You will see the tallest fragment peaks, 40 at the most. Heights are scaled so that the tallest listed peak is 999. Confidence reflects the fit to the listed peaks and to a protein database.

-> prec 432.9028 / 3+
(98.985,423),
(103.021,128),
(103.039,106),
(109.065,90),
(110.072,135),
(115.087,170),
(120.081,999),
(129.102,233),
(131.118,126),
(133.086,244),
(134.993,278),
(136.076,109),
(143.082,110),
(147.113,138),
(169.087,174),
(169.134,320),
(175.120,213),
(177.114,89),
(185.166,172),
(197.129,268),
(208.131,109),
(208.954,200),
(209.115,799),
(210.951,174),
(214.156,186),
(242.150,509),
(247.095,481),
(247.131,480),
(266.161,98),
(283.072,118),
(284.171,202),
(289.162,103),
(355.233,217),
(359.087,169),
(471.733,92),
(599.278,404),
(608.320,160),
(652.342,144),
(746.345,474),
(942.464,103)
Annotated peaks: y1 147.113; y2 284.171; y5 599.278; y6 746.345; y8 942.464; y8^2 471.733; b2 242.150; b3 355.233; y1-H2O 129.102; y2-H2O 266.161; a2 214.156; H immonium 110.072; F immonium 120.081
Candidate peptides:
  IQLPVFGEEHK, probability 99%
Mods: none | Calculated mass: 1295.6874 Da | Mass error: -0.6 ppm | Explained intensity: 39% | Protein: Probable ATP-dependent RNA helicase DHR1 (ECM16, Q04217) | Protein positions: 389-399 | Protein's organism: Saccharomyces cerevisiae | Order not fixed by the main ion series: I1-Q2, P4-V5, G7-E9

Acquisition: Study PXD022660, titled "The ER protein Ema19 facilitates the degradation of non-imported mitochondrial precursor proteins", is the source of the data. Organisms in this study: Chlamydomonas reinhardtii and Saccharomyces cerevisiae. Sample details: material: cell lysate; medium: full medium with 2% glucose; extract: GFP-Trap co-immunoprecipitation, on-bead tryptic digest. Protein digestion was performed with trypsin. The instrument used was Q Exactive HF. Fragments with a clear isotope pattern were recalculated as singly charged ions.